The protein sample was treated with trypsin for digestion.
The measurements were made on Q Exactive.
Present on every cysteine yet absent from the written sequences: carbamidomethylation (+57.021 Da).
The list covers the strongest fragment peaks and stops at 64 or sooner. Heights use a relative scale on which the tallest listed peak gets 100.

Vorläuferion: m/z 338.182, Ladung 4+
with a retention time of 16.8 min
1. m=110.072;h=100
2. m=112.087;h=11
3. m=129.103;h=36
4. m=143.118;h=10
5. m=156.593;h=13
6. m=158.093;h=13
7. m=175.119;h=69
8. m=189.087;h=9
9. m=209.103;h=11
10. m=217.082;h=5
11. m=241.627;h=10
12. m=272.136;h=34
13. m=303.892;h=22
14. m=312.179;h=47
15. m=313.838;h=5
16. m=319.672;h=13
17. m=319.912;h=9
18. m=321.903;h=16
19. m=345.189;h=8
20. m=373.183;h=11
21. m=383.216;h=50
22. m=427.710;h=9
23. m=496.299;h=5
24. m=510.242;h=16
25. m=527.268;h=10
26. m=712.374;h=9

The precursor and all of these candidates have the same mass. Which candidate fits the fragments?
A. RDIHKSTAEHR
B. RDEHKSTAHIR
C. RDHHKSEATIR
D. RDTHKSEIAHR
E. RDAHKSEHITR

Answer: D

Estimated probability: 0.99
Ion assignments: imm(H) at 110.07, imm(R-NH3) at 112.09, y2^2+ at 156.59, y1-NH3 at 158.09, y1 at 175.12, internal-DT-CO at 189.09, internal-AH at 209.10, internal-DT at 217.08, b2 at 272.14, y2 at 312.18, b5^2+ at 319.67, a3 at 345.19, b3 at 373.18, y3 at 383.22, b7^2+ at 427.71, y4 at 496.30, b4 at 510.24, y6 at 712.37